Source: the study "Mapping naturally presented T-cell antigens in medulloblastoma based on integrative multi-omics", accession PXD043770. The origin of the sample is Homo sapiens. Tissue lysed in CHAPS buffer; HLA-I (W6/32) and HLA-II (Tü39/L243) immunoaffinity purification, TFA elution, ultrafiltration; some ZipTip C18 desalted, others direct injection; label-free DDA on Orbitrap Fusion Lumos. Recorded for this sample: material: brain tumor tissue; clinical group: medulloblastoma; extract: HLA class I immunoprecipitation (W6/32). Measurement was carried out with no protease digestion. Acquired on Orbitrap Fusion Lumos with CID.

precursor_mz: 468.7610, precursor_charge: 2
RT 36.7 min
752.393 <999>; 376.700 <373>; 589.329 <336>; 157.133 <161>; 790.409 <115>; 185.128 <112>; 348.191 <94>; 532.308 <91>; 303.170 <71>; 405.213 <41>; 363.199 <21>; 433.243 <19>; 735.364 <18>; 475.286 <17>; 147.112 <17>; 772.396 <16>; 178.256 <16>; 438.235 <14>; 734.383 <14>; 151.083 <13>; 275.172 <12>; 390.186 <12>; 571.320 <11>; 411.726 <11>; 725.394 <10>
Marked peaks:
m/z 147.112: y1
m/z 157.133: a2
m/z 185.128: b2
m/z 275.172: y2
m/z 348.191: b3
m/z 376.700: y7^2
m/z 405.213: b4
m/z 433.243: y8^2
m/z 475.286: y4
m/z 532.308: y5
m/z 571.320: y6-H2O
m/z 589.329: y6
m/z 734.383: y7-H2O
m/z 735.364: y7-NH3
m/z 752.393: y7
m/z 772.396: b8-H2O
m/z 790.409: b8
Best candidate: ALYGGSLQK
P(correct): 0.99
Other candidates: none in contention
Mods: none
Chemical formula: C42H69N11O13
Calculated mass: 935.5076 Da
Precursor mass error: -0.2 ppm
Share of listed intensity explained: 94%
Bond coverage: 7 of 8
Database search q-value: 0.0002
Source protein: GPI inositol-deacylase (PGAP1, Q75T13)
Location: 134-142
Precursor neutral mass: 935.507 Da
Order taken from the database: S6-L7